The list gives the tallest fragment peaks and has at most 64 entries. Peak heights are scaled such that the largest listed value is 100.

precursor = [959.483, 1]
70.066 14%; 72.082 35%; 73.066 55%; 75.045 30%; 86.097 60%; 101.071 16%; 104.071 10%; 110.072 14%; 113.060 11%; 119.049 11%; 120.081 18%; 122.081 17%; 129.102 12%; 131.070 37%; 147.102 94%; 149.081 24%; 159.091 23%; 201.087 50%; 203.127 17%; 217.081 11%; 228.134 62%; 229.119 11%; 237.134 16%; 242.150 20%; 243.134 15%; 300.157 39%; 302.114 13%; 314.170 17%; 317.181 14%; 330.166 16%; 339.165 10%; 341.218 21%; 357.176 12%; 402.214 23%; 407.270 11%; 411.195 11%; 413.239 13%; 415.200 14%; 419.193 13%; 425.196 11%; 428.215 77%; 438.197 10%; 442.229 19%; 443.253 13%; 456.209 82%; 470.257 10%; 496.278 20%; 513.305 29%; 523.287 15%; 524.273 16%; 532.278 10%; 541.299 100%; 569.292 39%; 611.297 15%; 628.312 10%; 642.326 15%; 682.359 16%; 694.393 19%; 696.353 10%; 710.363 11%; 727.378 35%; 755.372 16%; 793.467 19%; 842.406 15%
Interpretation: AEVQLWDV
Probability correct: 0.99
Other possibilities: none in contention
Formula: C44H66N10O14; Calculated monoisotopic mass: 958.4760 Da; Intensity explained: 39%; Backbone bonds with an ion: 6 of 7; Source protein: Cell division cycle protein 20 homolog (CDC20, Q12834); Location: 248-255; Observed mass: 958.476 Da; Order taken from the database: A1-E2
Annotated peaks: 419.193 (y3) | 532.278 (y4) | 201.087 (b2) | 300.157 (b3) | 428.215 (b4) | 541.299 (b5) | 727.378 (b6) | 842.406 (b7) | 642.326 (y5-H2O) | 523.287 (b5-H2O) | 524.273 (b5-NH3) | 513.305 (a5) | 339.165 (internal EVQ-H2O) | 341.218 (internal VQL) | 357.176 (internal EVQ) | 415.200 (internal LWD) | 72.082 (imm. V) | 86.097 (imm. L/I) | 101.071 (imm. Q) | 159.091 (imm. W)

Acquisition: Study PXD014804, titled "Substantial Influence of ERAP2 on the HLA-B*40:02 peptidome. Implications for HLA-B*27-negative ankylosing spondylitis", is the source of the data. Sample from Homo sapiens. Sample conditions: strain: HMy2.C1R transfected with HLA-B*40:02; material: B lymphoblastoid cells; extract: HLA class I-bound peptides (W6/32 immunoaffinity, acid elution). The peptides were measured without protease digestion. Measured on Q Exactive (HCD).